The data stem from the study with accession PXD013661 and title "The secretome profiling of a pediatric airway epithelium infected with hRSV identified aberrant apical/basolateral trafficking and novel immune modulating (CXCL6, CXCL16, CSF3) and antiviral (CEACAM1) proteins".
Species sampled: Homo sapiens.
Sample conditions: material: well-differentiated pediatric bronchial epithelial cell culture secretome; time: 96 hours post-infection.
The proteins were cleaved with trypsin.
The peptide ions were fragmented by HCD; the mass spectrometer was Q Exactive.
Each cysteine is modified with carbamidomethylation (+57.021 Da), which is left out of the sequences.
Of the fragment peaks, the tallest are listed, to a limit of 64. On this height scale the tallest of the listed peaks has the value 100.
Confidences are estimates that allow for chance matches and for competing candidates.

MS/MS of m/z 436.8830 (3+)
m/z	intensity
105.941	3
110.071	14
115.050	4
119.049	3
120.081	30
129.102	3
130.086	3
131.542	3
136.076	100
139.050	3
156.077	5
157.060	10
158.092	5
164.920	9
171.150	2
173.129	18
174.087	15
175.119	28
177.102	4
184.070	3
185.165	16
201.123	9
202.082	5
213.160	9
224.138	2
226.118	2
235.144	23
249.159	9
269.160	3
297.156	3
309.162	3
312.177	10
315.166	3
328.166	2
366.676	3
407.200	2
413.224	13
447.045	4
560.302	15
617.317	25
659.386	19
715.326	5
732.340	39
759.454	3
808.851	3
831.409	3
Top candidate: DSLYVNGFTHR
Reliability: 98%
PTMs: none
Elemental formula: C58H85N17O18
Theoretical neutral mass: 1307.6258 Da
Explained intensity: 55%
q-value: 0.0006
Organism: Homo sapiens
Order not fixed by the main ion series: D1-N6
Peak labels: 136.08 = Imm-Y | 120.08 = Imm-F | 175.12 = y1 | 617.32 = y5 | 173.13 = int. SL-CO | 560.30 = y4 | 110.07 = Imm-H | 413.22 = y3 | 312.18 = y2 | 201.12 = int. SL | 158.09 = y1-NH3 | 309.16 = y5++ | 407.20 = y7-NH3++